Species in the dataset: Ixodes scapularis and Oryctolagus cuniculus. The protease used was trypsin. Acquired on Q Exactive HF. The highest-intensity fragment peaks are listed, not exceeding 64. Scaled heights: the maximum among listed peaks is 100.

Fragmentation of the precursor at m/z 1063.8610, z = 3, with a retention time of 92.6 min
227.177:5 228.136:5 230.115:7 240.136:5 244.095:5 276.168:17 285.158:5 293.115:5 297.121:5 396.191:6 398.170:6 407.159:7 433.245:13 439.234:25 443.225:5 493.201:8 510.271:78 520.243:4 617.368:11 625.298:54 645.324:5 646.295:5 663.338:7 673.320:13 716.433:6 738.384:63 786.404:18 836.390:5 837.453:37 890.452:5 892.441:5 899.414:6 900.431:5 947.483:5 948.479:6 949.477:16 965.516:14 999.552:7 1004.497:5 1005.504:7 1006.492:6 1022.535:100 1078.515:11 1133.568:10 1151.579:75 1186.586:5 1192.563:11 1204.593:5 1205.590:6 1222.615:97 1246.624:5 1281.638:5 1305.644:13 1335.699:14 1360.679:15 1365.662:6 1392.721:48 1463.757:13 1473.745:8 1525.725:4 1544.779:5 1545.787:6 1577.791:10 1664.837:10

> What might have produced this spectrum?
GETQKELYENLGYSNAGLAEGQVLDAYTR (99%)

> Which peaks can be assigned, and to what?
- y2, 276.168
- y3, 439.234
- y4, 510.271
- y5, 625.298
- y6, 738.384
- y7, 837.453
- y8, 965.516
- y9, 1022.535
- y10, 1151.579
- y11, 1222.615
- y12, 1335.699
- y13, 1392.721
- y14, 1463.757
- y15, 1577.791
- y16, 1664.837
- b6, 673.320
- b7, 786.404
- b8, 949.477
- b9, 1078.515
- b10, 1192.563
- b11, 1305.644
- b13, 1525.725
- y8-NH3, 948.479
- y9-NH3, 1005.504
- y10-H2O, 1133.568
- y11-NH3, 1205.590
- b4-H2O, 398.170
- a6, 645.324
- int. NL, 228.136
- int. TQ, 230.115
- int. EN, 244.095
- int. NLG, 285.158
- int. YE, 293.115
- int. YEN, 407.159
- int. LYEN, 520.243

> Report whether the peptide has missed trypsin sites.
Cleavage did not occur after K5; the total is 1.

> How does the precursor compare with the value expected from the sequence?
That is an error of +11.0 ppm, since the calculated m/z is 1063.8493.

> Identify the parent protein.
Blood meal-induced serine protease inhibitor (A0A068EU07, Ixodes scapularis), residues 65 to 93 (not unique: other genes encoding it, 1).

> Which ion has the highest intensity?
It is y9 at m/z 1022.535: the last 9 residues (GQVLDAYTR), charge 1+.